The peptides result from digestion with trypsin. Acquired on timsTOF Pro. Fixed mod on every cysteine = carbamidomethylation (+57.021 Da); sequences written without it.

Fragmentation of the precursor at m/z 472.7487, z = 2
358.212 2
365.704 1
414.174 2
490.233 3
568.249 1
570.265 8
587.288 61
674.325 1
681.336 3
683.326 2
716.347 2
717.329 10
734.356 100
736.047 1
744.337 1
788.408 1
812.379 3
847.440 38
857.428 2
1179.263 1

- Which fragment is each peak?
  358.21 → b3
490.23 → y3
570.27 → y4-NH3
587.29 → y4
716.35 → y5-H2O
717.33 → y5-NH3
734.36 → y5
847.44 → y6

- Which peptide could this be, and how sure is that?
    PIFPWER, 99%

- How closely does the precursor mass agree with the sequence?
  theoretical_mz=472.7531; error=-9.2 ppm.